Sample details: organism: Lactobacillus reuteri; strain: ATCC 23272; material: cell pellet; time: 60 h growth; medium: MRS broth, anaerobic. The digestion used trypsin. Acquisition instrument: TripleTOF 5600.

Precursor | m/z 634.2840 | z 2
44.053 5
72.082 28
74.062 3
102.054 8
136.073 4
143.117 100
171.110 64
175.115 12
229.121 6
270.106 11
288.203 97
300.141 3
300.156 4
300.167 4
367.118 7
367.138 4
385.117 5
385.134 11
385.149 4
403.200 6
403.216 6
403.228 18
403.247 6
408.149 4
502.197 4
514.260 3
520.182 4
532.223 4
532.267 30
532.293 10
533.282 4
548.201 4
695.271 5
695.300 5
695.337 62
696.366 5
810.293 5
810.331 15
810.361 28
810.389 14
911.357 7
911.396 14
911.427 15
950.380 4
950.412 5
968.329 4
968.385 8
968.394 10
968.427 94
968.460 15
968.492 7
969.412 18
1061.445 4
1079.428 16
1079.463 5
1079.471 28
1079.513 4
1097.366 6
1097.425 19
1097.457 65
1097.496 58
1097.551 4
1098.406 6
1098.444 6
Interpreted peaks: 175.115 y(1) +R, 288.203 y(2) +L, 403.228 y(3) +D, 532.267 y(4) +E, 695.337 y(5) +Y, 810.361 y(6) +D, 911.396 y(7) +T, 968.427 y(8) +G, 1097.457 y(9) +E, 171.110 b(2) +AV, 300.156 b(3) +E, 514.260 y(4)-H2O, 950.412 y(8)-H2O, 1079.463 y(9)-H2O, 143.117 a(2), 229.121 int. VE, 72.082 imm V, 74.062 imm T, 102.054 imm E, 136.073 imm Y
Peptide: AVEGTDYEDLR [secure]
Modifications: none
Chemical formula: C53H82N14O22
Intensity explained: 62%
Bonds covered: 9 of 10
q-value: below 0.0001
From protein: Large ribosomal subunit protein uL10 (rplJ, A5VIA9)
Taxon: Limosilactobacillus reuteri
Measured neutral mass: 1266.553 Da